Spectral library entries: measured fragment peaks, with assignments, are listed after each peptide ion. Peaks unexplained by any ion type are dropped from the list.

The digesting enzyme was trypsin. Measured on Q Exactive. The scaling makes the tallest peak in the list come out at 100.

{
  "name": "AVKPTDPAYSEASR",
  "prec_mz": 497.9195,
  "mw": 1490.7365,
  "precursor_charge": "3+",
  "peaks": [[136.075, 100, "immonium Y"], [549.261, 64, "y5"], [712.320, 49, "y6"], [612.332, 42, "b6"], [175.119, 23, "y1"], [143.117, 22, "a2"], [333.186, 16, "y3"], [462.229, 13, "y4"], [783.356, 12, "y7"], [171.113, 10, "b2"], [314.133, 9, "int(PTD)"], [158.092, 8, "y1-NH3"], [245.123, 6, "y2-NH3"], [780.422, 6, "b8"], [880.424, 5, "y8"], [141.102, 5, "b3-H2O++"], [296.122, 4, "int(PTD-H2O)"], [217.081, 4, "int(TD)"], [112.087, 4, "immonium R-NH3"], [444.216, 4, "y4-H2O"], [482.221, 4, "int(PTDPA)"], [316.161, 4, "y3-NH3"], [169.097, 3, "int(PA)"], [102.055, 3, "immonium E"], [189.086, 3, "int(TD-CO)"], [288.116, 2, "int(SEA)"], [262.151, 2, "y2"]]
}
Confidence in the match: firm, 99%

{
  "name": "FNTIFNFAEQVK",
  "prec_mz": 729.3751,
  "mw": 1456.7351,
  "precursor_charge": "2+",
  "peaks": [[120.081, 100, "immonium F"], [262.118, 76, "b2"], [982.500, 38, "y8"], [345.154, 33, "b3-H2O"], [363.166, 27, "b3"], [835.428, 14, "y7"], [574.317, 14, "y5"], [245.092, 13, "b2-NH3"], [187.144, 13, "int(TI-CO)"], [503.281, 12, "y4"], [216.097, 10, "int(NT)"], [234.123, 10, "a2"], [357.213, 10, "y3-NH3"], [147.112, 9, "y1"], [721.389, 9, "y6"], [409.186, 9, "int(FNF)"], [198.087, 7, "int(NT-H2O)"], [374.238, 7, "y3"], [129.102, 7, "y1-H2O"], [462.198, 7, "int(NFAE)"], [356.229, 7, "y3-H2O"], [329.144, 7, "int(AEQ)"], [246.180, 6, "y2"], [101.070, 6, "immonium Q"], [130.086, 6, "y1-NH3"], [485.271, 5, "y4-H2O"], [258.107, 5, "int(EQ)"], [480.224, 5, "int(FNFA)"], [333.155, 4, "int(NFA)"], [219.112, 4, "int(FA)"], [215.138, 4, "int(TI)"], [348.153, 4, "int(FAE)"], [240.097, 3, "int(EQ-H2O)"], [102.055, 3, "immonium E"], [197.128, 3, "int(TI-H2O)"], [201.086, 3, "int(AE)"], [228.133, 2, "int(QV)"], [375.201, 2, "int(IFN)"], [965.468, 2, "y8-NH3"], [476.209, 2, "int(FAEQ)"]]
}
Confidence in the match: firm, 99%

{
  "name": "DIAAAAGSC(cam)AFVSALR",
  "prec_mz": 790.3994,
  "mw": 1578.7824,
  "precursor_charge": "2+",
  "peaks": [[1067.533, 100, "y10"], [1138.568, 75, "y11"], [1209.606, 52, "y12"], [300.156, 30, "b3"], [1010.508, 25, "y9"], [229.119, 25, "b2"], [201.124, 21, "a2"], [923.482, 18, "y8"], [371.193, 17, "b4"], [1280.645, 17, "y13"], [763.447, 16, "y7"], [175.119, 13, "y1"], [446.273, 12, "y4"], [545.342, 8, "y5"], [692.410, 8, "y6"], [120.081, 7, "immonium F"], [143.082, 7, "int(AA)"], [214.119, 7, "int(AAA)"], [1351.676, 6, "y14"], [442.231, 5, "b5"], [414.235, 3, "a5"], [185.129, 2, "int(IA)"], [334.176, 2, "int(FVS)"], [115.087, 2, "int(AA-CO)"], [258.145, 2, "int(VSA)"]]
}
Confidence in the match: firm, 99%

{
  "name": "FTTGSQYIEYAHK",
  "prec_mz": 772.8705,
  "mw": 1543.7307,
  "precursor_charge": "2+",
  "peaks": [[120.081, 100, "immonium F"], [110.071, 57, "immonium H"], [231.113, 35, "b2-H2O"], [221.128, 33, "a2"], [284.171, 31, "y2"], [266.159, 28, "y2-H2O"], [136.075, 17, "immonium Y"], [101.071, 17, "immonium Q"], [209.103, 17, "int(AH)"], [760.398, 15, "y6"], [159.076, 14, "int(TG)"], [1296.604, 13, "y11"], [923.456, 12, "y7"], [518.270, 12, "y4"], [647.307, 11, "y5"], [129.102, 11, "y1-H2O"], [147.112, 10, "y1"], [355.207, 9, "y3"], [249.123, 7, "b2"], [216.098, 7, "int(SQ)"], [243.133, 5, "int(IE)"], [130.085, 5, "y1-NH3"], [181.108, 5, "int(AH-CO)"]]
}
Confidence in the match: firm, 99%